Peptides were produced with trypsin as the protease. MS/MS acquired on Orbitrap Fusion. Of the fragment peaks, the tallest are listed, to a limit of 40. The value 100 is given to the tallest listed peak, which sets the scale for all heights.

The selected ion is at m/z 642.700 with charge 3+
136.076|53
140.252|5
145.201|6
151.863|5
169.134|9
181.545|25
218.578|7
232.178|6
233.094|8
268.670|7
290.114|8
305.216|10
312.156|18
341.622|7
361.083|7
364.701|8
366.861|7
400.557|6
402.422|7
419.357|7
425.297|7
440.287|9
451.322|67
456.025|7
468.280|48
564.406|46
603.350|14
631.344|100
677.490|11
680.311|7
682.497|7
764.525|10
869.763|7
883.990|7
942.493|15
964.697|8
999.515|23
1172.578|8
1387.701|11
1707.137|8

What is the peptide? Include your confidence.
1. (+304.21)-YYPVDGYSLLK(+304.21) [99%]

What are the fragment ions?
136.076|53 imm. Y
140.252|5 ?
145.201|6 ?
151.863|5 ?
169.134|9 ?
181.545|25 ?
218.578|7 ?
232.178|6 ?
233.094|8 ?
268.670|7 ?
290.114|8 ?
305.216|10 tag ion
312.156|18 internal PVD
341.622|7 ?
361.083|7 ?
364.701|8 ?
366.861|7 ?
400.557|6 ?
402.422|7 ?
419.357|7 ?
425.297|7 ?
440.287|9 a1
451.322|67 y1
456.025|7 ?
468.280|48 b1
564.406|46 y2
603.350|14 a2
631.344|100 b2
677.490|11 y3
680.311|7 ?
682.497|7 ?
764.525|10 y4
869.763|7 ?
883.990|7 ?
942.493|15 b5
964.697|8 ?
999.515|23 b6
1172.578|8 ?
1387.701|11 ?
1707.137|8 ?

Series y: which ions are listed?
y1, y2, y3 and y4.